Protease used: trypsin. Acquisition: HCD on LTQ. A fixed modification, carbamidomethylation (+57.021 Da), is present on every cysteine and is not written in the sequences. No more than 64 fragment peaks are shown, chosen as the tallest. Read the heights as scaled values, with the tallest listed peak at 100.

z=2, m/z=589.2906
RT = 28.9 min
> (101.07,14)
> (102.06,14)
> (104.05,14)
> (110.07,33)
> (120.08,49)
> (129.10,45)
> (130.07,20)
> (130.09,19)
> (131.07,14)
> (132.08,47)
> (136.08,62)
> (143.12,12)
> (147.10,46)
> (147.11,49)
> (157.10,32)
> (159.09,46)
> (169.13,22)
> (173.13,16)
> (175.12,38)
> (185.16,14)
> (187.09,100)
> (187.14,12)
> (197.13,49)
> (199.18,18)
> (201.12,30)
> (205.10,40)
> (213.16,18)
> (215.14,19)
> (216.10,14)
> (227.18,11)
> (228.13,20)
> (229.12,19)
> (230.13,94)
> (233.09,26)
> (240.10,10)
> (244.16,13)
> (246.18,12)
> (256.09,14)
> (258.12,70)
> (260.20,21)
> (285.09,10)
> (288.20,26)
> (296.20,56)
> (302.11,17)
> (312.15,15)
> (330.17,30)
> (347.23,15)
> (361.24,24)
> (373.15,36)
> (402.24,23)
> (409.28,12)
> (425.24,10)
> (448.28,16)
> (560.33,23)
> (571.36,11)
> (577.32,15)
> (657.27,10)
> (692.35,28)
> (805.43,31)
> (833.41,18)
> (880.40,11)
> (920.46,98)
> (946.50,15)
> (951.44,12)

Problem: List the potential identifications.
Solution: AWDLDETTVK
Conf.: 0.99

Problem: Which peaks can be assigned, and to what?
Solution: y8 (920.46), a2 (230.13), b2 (258.12), y1 (147.11), W immonium (159.09), y1-18 (129.10), b3 (373.15), y7 (805.43), y6 (692.35), y1-17 (130.09), y4 (448.28), y3 (347.23), y5 (577.32), E immonium (102.06), y2 (246.18)